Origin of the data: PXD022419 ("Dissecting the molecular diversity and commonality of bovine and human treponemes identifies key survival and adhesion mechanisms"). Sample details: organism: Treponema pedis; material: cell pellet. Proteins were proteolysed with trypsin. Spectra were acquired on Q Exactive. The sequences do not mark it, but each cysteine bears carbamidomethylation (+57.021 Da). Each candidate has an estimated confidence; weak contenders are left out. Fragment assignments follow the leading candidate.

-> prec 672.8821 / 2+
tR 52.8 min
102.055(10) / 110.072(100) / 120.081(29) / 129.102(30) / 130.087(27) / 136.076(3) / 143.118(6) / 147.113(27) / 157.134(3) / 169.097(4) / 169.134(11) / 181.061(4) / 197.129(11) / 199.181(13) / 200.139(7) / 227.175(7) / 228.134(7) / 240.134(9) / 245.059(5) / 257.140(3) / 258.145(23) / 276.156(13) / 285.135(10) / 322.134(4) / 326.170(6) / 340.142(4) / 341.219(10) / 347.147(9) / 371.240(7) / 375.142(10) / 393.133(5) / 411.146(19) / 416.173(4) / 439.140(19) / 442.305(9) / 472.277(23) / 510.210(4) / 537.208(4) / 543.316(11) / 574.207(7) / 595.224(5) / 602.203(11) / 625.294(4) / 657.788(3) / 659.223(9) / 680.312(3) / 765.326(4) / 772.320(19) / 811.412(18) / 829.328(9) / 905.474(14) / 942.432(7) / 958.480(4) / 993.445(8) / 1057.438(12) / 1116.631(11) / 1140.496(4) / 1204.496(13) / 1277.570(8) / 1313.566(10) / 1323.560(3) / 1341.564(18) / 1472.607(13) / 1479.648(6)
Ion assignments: 147.113 -> y1; 905.474 -> y8; 227.175 -> b2; 341.219 -> b3; 129.102 -> y1-18; 130.087 -> y1-17; 199.181 -> a2; 136.076 -> immonium Y
Ranking:
1. LINVPDVYNIGK [90%]
Modifications: none | Monoisotopic mass: 1343.7449 Da | Matched intensity: 18% | Bonds covered: 4 of 11 | Protein match: GAF domain/HD (TPE_2383, S5ZQC7) | Observed mass: 1343.750 Da | Stretches of unproven order: P5-G11